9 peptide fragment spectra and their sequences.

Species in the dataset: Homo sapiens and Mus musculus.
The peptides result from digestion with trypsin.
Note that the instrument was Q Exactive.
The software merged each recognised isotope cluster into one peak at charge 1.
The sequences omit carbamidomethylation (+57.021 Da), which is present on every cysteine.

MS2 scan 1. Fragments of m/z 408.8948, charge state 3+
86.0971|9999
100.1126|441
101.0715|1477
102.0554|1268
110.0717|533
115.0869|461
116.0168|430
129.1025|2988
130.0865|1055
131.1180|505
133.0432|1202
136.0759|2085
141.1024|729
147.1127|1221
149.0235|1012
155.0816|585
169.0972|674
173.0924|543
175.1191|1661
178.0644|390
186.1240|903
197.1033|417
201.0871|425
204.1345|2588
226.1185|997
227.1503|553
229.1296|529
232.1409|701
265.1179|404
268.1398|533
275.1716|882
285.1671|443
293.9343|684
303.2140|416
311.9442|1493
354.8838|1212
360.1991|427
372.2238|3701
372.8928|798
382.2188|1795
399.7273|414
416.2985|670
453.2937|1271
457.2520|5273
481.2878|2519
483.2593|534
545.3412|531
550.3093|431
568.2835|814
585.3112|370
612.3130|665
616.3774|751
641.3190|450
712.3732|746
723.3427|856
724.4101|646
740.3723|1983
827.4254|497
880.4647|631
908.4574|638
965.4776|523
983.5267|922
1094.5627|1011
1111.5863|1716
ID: IQRPTQEPAGK
ID confidence: confident
Theoretical neutral mass: 1223.6622 Da | Bond coverage: 8 of 10 | Taxon: Mus musculus | Precursor neutral mass: 1223.663 Da
Matched peaks:
86.0971,immonium L/I
101.0715,immonium Q
102.0554,immonium E
129.1025,y1-H2O
130.0865,y1-NH3
147.1127,y1
186.1240,y2-H2O
204.1345,y2
226.1185,int(PAG)
275.1716,y3
372.2238,y4
382.2188,int(QRP)
483.2593,y5-H2O
724.4101,b6
827.4254,y8
983.5267,y9
1094.5627,y10-NH3
1111.5863,y10

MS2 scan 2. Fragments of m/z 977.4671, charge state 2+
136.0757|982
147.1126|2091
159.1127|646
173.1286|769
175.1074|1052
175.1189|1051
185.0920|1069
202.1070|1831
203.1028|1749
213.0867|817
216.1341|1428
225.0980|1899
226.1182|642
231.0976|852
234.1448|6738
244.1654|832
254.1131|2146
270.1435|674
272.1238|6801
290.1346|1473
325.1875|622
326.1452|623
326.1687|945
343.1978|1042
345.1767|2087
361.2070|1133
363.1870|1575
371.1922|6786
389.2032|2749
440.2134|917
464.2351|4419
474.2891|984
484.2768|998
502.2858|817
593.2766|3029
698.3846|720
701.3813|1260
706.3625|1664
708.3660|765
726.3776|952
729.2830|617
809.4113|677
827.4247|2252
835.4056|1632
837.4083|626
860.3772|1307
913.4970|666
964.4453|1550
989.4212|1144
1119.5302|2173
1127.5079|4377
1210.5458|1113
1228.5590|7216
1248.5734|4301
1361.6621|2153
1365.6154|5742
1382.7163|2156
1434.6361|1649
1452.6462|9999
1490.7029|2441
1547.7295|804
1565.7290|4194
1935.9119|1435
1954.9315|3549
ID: TTSVISHTYEEIETESK
ID confidence: confident
Theoretical neutral mass: 1952.9215 Da | Bond coverage: 15 of 16 | Precursor neutral mass: 1952.920 Da
Matched peaks:
136.0757,immonium Y
147.1126,y1
175.1074,a2
185.0920,b2-H2O
203.1028,b2
213.0867,int(ET-H2O)
216.1341,y2-H2O
225.0980,int(SH)
231.0976,int(ET)
234.1448,y2
272.1238,b3-H2O
290.1346,b3
326.1452,int(SHT)
345.1767,y3-H2O
361.2070,a4
363.1870,y3
371.1922,b4-H2O
389.2032,b4
464.2351,y4
474.2891,a5
484.2768,b5-H2O
502.2858,b5
593.2766,y5
698.3846,a7
706.3625,y6
708.3660,b7-H2O
726.3776,b7
809.4113,b8-H2O
827.4247,b8
835.4056,y7
964.4453,y8
1119.5302,b10
1127.5079,y9
1210.5458,y10-H2O
1228.5590,y10
1248.5734,b11
1361.6621,b12
1365.6154,y11
1434.6361,y12-H2O
1452.6462,y12
1490.7029,b13
1547.7295,y13-H2O
1565.7290,y13

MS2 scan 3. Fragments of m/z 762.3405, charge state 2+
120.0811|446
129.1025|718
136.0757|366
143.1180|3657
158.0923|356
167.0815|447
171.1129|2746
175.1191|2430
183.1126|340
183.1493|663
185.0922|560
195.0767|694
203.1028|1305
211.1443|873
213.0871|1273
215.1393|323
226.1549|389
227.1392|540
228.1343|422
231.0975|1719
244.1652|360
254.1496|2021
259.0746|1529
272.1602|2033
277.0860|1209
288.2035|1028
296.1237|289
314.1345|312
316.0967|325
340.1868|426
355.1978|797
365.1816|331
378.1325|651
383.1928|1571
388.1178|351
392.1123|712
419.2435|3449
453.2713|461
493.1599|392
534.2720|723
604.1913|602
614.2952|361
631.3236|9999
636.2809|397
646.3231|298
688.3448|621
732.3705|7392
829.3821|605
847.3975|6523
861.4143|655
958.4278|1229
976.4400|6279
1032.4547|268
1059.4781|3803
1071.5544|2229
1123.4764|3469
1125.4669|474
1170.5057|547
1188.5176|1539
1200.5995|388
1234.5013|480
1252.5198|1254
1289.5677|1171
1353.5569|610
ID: GLTEM(+15.99)EDTPDMLR
ID confidence: confident
Theoretical neutral mass: 1522.6643 Da | Bond coverage: 11 of 12 | Precursor neutral mass: 1522.666 Da
Matched peaks:
143.1180,a2
158.0923,y1-NH3
171.1129,b2
175.1191,y1
185.0922,int(PD-CO)
203.1028,int(TE-CO)
213.0871,int(PD)
215.1393,int(LT)
231.0975,int(TE)
244.1652,a3
254.1496,b3-H2O
259.0746,int(EM(+15.99)-H2O)
272.1602,b3
277.0860,int(EM(+15.99))
288.2035,y2
296.1237,int(DTP-H2O)
314.1345,int(DTP)
378.1325,int(TEM(+15.99))
383.1928,b4-H2O
392.1123,int(M(+15.99)ED)
419.2435,y3
493.1599,int(M(+15.99)EDT)
534.2720,y4
614.2952,y5-NH3
631.3236,y5
732.3705,y6
829.3821,y7-H2O
847.3975,y7
958.4278,y8-H2O
976.4400,y8
1059.4781,y9-CH4SO
1123.4764,y9
1188.5176,y10-CH4SO
1234.5013,y10-H2O
1252.5198,y10
1289.5677,y11-CH4SO
1353.5569,y11

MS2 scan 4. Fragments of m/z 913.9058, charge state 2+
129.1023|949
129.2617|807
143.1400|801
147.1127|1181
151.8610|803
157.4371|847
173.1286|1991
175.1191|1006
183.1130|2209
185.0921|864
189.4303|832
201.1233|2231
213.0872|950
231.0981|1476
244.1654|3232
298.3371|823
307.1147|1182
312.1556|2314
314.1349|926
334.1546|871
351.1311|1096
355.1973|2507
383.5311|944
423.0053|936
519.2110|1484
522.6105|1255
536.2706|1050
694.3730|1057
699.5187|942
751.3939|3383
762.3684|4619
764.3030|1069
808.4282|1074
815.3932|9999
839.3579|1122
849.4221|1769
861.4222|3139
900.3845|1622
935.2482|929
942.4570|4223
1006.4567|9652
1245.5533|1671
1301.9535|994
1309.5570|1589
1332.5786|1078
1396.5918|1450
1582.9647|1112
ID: VTETSSSEPM(+15.99)PEYEPK
ID confidence: confident
Theoretical neutral mass: 1825.7928 Da | Bond coverage: 8 of 15 | Taxon: Mus musculus | Precursor neutral mass: 1825.797 Da
Matched peaks:
129.1023,y1-H2O
147.1127,y1
173.1286,a2
183.1130,b2-H2O
201.1233,b2
213.0872,int(TE-H2O)
231.0981,int(TE)
244.1654,y2
312.1556,b3-H2O
314.1349,int(SEP)
355.1973,y3-H2O
519.2110,int(PEYE)
536.2706,y4
762.3684,y6
942.4570,y8-CH4SO
1006.4567,y8
1309.5570,y11
1396.5918,y12

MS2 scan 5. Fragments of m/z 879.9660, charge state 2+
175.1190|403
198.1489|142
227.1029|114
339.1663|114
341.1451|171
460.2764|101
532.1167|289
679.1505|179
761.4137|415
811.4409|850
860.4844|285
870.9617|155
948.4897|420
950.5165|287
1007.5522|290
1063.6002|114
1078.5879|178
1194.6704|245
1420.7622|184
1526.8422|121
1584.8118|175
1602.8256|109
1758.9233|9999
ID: (-17.03)-QLNPENIRPGGPAGLSR
ID confidence: fairly confident
Theoretical neutral mass: 1757.9173 Da | Bond coverage: 4 of 16 | Precursor neutral mass: 1757.917 Da
Matched peaks:
175.1190,y1
339.1663,b3
811.4409,y9
870.9617,p-H2O++
948.4897,b8
950.5165,y10-NH3
1063.6002,y11-NH3
1194.6704,y12
1420.7622,y14
1584.8118,b16
1758.9233,p

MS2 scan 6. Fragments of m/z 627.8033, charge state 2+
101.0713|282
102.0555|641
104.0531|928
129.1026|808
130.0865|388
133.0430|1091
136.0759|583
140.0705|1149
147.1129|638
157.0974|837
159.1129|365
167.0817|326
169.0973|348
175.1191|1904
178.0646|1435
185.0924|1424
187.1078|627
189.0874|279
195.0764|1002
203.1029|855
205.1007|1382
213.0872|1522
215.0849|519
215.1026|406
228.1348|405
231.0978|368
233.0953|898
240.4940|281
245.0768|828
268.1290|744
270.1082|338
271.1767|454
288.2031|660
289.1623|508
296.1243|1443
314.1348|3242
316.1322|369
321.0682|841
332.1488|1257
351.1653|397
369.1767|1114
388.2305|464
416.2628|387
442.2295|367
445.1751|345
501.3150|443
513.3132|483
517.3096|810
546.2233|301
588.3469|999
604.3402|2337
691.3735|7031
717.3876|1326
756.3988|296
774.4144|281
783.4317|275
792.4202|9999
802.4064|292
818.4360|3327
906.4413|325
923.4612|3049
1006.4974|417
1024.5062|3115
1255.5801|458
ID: ETTMTSSTQIR
ID confidence: confident
Theoretical neutral mass: 1253.5922 Da | Bond coverage: 9 of 10 | Taxon: Mus musculus | Precursor neutral mass: 1253.592 Da
Matched peaks:
101.0713,immonium Q
102.0555,a1
104.0531,immonium M
175.1191,y1
189.0874,int(TS)
203.1029,a2
205.1007,int(TM-CO)
213.0872,b2-H2O
215.0849,int(TM-H2O)
231.0978,b2
233.0953,int(TM)
271.1767,y2-NH3
288.2031,y2
314.1348,b3-H2O
332.1488,b3
416.2628,y3
445.1751,b4-H2O
517.3096,y4
546.2233,b5-H2O
604.3402,y5
691.3735,y6
774.4144,y7-H2O
792.4202,y7
906.4413,y8-NH3
923.4612,y8
1006.4974,y9-H2O
1024.5062,y9

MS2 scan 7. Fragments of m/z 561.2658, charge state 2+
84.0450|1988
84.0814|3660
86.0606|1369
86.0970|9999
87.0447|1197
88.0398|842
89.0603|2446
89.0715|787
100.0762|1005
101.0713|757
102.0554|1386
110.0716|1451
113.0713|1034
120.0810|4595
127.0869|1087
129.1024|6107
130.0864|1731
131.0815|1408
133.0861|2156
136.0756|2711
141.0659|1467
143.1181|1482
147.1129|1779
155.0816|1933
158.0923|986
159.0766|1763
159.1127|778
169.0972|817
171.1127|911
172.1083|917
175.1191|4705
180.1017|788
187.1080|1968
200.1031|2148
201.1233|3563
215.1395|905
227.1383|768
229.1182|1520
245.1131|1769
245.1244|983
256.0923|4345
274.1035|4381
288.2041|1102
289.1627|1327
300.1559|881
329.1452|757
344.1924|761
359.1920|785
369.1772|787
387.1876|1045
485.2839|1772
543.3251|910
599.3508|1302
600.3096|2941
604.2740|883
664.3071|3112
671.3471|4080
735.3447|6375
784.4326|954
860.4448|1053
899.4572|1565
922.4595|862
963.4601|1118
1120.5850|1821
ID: ASDLADM(+15.99)INR
ID confidence: confident
Theoretical neutral mass: 1120.5183 Da | Bond coverage: 6 of 9 | Taxon: Mus musculus | Precursor neutral mass: 1120.517 Da
Matched peaks:
86.0970,immonium L/I
88.0398,immonium D
131.0815,a2
141.0659,b2-H2O
158.0923,y1-NH3
159.0766,b2
175.1191,y1
256.0923,b3-H2O
274.1035,b3
289.1627,y2
300.1559,int(DLA)
359.1920,a4
369.1772,b4-H2O
387.1876,b4
485.2839,y4-CH4SO
600.3096,y5-CH4SO
664.3071,y5
671.3471,y6-CH4SO
735.3447,y6
784.4326,y7-CH4SO
899.4572,y8-CH4SO
963.4601,y8

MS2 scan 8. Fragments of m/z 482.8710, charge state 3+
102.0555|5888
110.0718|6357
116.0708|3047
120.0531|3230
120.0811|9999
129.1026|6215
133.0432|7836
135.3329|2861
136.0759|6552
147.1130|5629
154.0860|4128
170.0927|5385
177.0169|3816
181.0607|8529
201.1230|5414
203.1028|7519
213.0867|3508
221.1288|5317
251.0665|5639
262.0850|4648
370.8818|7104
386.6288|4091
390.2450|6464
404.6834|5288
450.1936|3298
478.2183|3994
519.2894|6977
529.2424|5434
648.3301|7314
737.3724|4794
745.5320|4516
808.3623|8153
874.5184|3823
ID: NM(+15.99)ETFCEESRK
ID confidence: confident
Theoretical neutral mass: 1445.5915 Da | Bond coverage: 7 of 10 | Taxon: Mus musculus | Precursor neutral mass: 1445.591 Da
Matched peaks:
102.0555,immonium E
120.0811,immonium F
129.1026,y1-H2O
133.0432,immonium C(cam)
147.1130,y1
262.0850,b2
390.2450,y3
404.6834,y6++
478.2183,y7++
519.2894,y4
648.3301,y5
808.3623,y6

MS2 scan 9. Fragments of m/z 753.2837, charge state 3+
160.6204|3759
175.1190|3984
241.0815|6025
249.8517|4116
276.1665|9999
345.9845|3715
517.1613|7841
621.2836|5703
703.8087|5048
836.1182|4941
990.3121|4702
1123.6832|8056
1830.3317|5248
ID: (-17.03)-QEEM(+15.99)NSQQEEEEM(+15.99)ETDTR
ID confidence: fairly confident
Theoretical neutral mass: 2256.8271 Da | Bond coverage: 5 of 17 | Taxon: Mus musculus | Precursor neutral mass: 2256.829 Da
Matched peaks:
175.1190,y1
241.0815,b2
276.1665,y2
517.1613,b4
621.2836,y5